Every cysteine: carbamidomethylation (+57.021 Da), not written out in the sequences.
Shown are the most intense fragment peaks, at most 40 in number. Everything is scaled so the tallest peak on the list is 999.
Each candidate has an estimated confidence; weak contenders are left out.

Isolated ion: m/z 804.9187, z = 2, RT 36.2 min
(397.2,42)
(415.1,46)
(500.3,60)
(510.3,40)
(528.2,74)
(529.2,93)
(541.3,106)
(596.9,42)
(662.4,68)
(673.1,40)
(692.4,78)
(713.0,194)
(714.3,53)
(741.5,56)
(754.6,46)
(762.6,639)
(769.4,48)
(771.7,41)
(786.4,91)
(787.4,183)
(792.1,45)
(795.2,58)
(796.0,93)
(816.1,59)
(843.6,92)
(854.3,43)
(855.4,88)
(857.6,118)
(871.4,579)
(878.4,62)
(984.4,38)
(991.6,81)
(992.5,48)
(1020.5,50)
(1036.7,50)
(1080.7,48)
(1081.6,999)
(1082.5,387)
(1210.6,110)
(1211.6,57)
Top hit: AITLEPEYYPEKR (confident, 99%)
Modified residues: none
Calculated mass: 1607.8195 Da
Precursor error: +2.1 ppm
Matched intensity: 50%
Bonds covered: 9 of 12
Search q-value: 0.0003
Neutral mass: 1607.823 Da
Residues whose order the peaks leave open: P10-R13
Annotated peaks:
(397.2,42) [none]
(415.1,46) [y3-NH3]
(500.3,60) [a5]
(510.3,40) [b5-H2O]
(528.2,74) [b5]
(529.2,93) [y4]
(541.3,106) [y8^2]
(596.9,42) [none]
(662.4,68) [y10^2]
(673.1,40) [none]
(692.4,78) [y5]
(713.0,194) [y11^2]
(714.3,53) [none]
(741.5,56) [none]
(754.6,46) [none]
(762.6,639) [none]
(769.4,48) [y12^2]
(771.7,41) [none]
(786.4,91) [none]
(787.4,183) [none]
(792.1,45) [none]
(795.2,58) [none]
(796.0,93) [precursor-H2O^2]
(816.1,59) [none]
(843.6,92) [none]
(854.3,43) [none]
(855.4,88) [y6]
(857.6,118) [none]
(871.4,579) [none]
(878.4,62) [none]
(984.4,38) [y7]
(991.6,81) [none]
(992.5,48) [none]
(1020.5,50) [none]
(1036.7,50) [none]
(1080.7,48) [none]
(1081.6,999) [y8]
(1082.5,387) [y8 M+1]
(1210.6,110) [y9]
(1211.6,57) [y9 M+1]

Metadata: Sample: Chlamydomonas reinhardtii. Experimental condition: run type: fraction series; material: whole cells; fraction: 50. The proteins underwent trypsin digestion. The fragmentation method was CID. MS2 resolution: low (0.5 m/z tolerance).